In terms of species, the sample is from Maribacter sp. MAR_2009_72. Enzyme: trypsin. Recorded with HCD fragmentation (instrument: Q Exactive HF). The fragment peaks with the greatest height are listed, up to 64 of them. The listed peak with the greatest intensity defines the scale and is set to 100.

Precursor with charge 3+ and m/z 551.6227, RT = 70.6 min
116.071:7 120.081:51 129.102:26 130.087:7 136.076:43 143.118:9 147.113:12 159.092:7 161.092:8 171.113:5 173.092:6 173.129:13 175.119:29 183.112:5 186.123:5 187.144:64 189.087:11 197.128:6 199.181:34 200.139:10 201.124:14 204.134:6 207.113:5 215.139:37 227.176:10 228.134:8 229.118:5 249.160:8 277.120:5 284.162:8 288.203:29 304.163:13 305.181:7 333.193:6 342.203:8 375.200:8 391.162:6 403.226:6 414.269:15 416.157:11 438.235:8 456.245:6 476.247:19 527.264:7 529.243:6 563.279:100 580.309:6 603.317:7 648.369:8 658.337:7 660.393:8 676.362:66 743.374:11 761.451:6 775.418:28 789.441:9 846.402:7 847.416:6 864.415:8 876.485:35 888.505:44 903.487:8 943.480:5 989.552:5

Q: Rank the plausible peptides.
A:
- TSITAFENLLSTAER (confidence 0.99)

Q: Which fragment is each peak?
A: 175.12 = y1+, 304.16 = y2+, 375.20 = y3+, 476.25 = y4+, 563.28 = y5+, 676.36 = y6+, 789.44 = y7+, 903.49 = y8+, 189.09 = b2+, 403.23 = b4+, 864.42 = b8+, 284.16 = b3-H2O+, 456.25 = b5-H2O+, 603.32 = b6-H2O+, 846.40 = b8-H2O+, 161.09 = a2+, 391.16 = int FEN, 120.08 = Imm-F
Probably mixed in: IIDLFSPIGK (2+), giving 147.11 = y1+, 204.13 = y2+, 227.18 = b2+, 342.20 = b3+, 414.27 = y4+, 648.37 = y6+, 876.49 = y8+